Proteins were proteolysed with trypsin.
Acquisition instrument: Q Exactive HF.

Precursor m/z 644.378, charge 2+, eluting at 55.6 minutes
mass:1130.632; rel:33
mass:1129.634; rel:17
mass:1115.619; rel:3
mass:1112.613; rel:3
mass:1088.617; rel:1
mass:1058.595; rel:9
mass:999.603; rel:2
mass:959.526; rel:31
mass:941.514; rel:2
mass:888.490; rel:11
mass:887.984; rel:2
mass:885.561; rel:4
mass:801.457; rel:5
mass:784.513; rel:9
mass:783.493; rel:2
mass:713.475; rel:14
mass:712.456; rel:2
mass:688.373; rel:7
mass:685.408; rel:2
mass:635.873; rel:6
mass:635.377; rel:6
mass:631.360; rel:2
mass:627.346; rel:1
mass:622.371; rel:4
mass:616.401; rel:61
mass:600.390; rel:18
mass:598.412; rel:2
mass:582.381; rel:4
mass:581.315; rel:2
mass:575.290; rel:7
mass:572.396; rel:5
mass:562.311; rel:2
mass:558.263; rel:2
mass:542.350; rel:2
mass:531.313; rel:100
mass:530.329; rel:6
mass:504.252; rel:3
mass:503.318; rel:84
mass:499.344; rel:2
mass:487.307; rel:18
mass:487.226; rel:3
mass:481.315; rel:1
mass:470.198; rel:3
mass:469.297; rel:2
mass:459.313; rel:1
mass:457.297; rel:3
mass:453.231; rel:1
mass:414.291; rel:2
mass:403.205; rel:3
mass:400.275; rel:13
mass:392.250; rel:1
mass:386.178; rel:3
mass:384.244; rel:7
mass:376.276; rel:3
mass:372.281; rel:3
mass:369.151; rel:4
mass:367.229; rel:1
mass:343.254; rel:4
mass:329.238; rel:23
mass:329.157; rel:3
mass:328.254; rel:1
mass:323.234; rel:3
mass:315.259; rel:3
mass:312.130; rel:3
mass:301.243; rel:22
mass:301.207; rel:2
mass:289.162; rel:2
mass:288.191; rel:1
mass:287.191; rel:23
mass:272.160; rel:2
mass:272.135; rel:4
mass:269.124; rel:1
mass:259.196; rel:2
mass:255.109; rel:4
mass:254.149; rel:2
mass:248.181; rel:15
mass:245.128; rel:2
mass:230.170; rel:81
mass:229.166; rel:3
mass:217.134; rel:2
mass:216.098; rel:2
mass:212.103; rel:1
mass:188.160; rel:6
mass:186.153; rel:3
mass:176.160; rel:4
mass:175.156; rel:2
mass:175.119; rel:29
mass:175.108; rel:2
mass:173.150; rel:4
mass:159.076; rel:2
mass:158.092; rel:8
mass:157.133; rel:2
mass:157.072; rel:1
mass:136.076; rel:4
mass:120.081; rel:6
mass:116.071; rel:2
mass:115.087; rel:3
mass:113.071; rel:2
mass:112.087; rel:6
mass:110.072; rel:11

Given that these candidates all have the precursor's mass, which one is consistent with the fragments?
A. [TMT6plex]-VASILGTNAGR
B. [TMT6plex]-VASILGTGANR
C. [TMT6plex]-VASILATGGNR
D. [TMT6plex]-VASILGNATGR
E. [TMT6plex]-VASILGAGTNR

(C)
b and y ions matched in the spectrum: 11 for A, 13 for B, 17 for C, 11 for D and 13 for E.

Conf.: 0.99
Fragment annotation: cleaved tag = 230.170 | y10 = 959.526 | y1 = 175.119 | b1 = 329.238 | a1 = 301.243 | b4 = 600.390 | b3 = 487.307 | b5 = 713.475 | b2 = 400.275 | y9 = 888.490 | b6 = 784.513 | y1-NH3 = 158.092 | y7 = 688.373 | y6 = 575.290 | precursor-NH3 2+ = 635.873 | precursor-H2O 2+ = 635.377 | R-NH3 immonium = 112.087 | y8 = 801.457 | a4 = 572.396 | y2-NH3 = 272.135 | b4-H2O = 582.381 | b7 = 885.561 | y4 = 403.205 | y4-NH3 = 386.178 | y3-NH3 = 329.157 | y5 = 504.252 | a2 = 372.281 | y5-NH3 = 487.226 | ASI-H2O internal = 254.149 | ASI internal = 272.160 | y6-NH3 = 558.263 | y10-H2O = 941.514 | TGG internal = 216.098 | b9 = 999.603 | b3-H2O = 469.297 | y2 = 289.162 | a3 = 459.313